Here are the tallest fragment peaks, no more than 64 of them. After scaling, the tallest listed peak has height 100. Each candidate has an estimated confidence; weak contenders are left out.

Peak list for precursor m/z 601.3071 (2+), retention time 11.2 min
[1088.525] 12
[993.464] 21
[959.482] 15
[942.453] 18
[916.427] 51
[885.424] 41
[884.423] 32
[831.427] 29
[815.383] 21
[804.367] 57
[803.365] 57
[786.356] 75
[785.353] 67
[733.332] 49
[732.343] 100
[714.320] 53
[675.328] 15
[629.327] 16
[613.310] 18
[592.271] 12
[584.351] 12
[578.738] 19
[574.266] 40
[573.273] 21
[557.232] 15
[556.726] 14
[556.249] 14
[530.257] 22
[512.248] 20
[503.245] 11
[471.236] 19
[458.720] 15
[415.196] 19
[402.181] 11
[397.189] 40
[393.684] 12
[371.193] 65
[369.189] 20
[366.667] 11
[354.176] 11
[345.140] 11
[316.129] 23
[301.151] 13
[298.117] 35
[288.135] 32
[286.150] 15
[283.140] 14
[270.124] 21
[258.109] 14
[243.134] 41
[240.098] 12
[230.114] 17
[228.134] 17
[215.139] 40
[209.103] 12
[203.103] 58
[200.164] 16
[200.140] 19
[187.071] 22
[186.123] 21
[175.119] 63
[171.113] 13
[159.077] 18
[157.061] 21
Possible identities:
- IEQVGTADGKPS - 99%
Mods: none | Elemental formula: C50H84N14O20 | Mass error: +0.8 ppm | Share of listed intensity explained: 27% | Cleavages seen: 7 of 11 | Order taken from the database: T6-A7, D8-K10, P11-S12
Interpreted peaks: 203.103 -> y2, 503.245 -> y5, 675.328 -> y7, 732.343 -> y8, 831.427 -> y9, 959.482 -> y10, 1088.525 -> y11, 243.134 -> b2, 371.193 -> b3, 942.453 -> y10-NH3, 471.236 -> y10-H2O++, 215.139 -> a2, 230.114 -> internal-GTA, 301.151 -> internal-DGK, 345.140 -> internal-GTAD

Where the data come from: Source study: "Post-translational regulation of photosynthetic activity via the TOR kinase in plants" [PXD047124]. Source organism: Nicotiana benthamiana. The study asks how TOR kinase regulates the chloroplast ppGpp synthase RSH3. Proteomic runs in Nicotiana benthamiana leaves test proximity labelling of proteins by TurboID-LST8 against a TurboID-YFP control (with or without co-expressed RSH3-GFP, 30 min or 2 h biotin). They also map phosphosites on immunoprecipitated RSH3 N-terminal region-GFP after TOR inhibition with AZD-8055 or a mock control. Sample conditions: material: leaf; treatment: AZD-8055 (TOR inhibitor); dose: 10 µM. Proteolysis was carried out with trypsin. How were the spectra acquired? On Q Exactive, using HCD.